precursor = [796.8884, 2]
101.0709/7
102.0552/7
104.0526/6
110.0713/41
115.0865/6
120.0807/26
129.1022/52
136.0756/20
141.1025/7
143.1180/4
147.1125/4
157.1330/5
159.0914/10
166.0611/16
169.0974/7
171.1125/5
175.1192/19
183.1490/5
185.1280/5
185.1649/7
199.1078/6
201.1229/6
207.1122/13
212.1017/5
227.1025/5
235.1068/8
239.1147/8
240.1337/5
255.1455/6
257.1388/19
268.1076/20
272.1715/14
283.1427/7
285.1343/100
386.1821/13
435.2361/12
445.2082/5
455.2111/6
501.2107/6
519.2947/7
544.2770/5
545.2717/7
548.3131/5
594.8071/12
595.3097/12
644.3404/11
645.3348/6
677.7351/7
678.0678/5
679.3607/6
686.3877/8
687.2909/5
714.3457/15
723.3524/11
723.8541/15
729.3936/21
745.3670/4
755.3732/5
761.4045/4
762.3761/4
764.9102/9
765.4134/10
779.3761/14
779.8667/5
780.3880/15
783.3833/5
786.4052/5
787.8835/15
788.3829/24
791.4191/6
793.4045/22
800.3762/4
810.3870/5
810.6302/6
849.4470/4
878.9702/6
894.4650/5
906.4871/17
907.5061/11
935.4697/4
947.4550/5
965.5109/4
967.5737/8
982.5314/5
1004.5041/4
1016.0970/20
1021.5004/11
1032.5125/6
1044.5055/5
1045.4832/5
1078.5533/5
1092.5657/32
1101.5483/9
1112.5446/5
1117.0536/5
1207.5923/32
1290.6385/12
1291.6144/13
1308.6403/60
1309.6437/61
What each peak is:
175.1192: y1
272.1715: y2
435.2361: y3
548.3131: y4
679.3607: y5
793.4045: y6
906.4871: y7
1092.5657: y8
1207.5923: y9
1308.6403: y10
723.3524: y11++
285.1343: b2
386.1821: b3
501.2107: b4
687.2909: b5
800.3762: b6
255.1455: y2-NH3
1290.6385: y10-H2O
1291.6144: y10-NH3
714.3457: y11-H2O++
257.1388: a2
787.8835: p-H2O++
239.1147: int(HT)
104.0526: imm. M
110.0713: imm. H
120.0807: imm. F
136.0756: imm. Y
159.0914: imm. W
723.8541: y11++ isotope
788.3829: p-H2O++ isotope
1309.6437: y10 isotope
Best match: FHTDWLNMIYPR
Posterior probability: 99%
Modified residues: none | Formula: C75H105N19O18S | Precursor error: +1.1 ppm | Share of listed intensity explained: 54% | Bond coverage: 11 of 11 | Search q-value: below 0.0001 | Source protein: site-specific DNA-methyltransferase (adenine-specific) (Amuc_1521, B2ULF5) | Residues: 177-188 | Precursor neutral mass: 1591.762 Da | Stretches of unproven order: none

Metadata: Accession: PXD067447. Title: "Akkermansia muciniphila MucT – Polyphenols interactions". This sample is of Akkermansia muciniphila ATCC BAA-835 origin. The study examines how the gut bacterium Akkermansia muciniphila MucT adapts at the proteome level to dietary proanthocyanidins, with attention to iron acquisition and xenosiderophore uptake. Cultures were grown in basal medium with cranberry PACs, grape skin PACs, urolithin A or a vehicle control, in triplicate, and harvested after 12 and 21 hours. The sample: strain: MucT (ATCC BAA-835); material: cells; medium: basal medium; treatment: vehicle control; time: 21 h. Proteolysis was carried out with trypsin. MS instrument: Orbitrap Exploris 480 | fragmentation: HCD.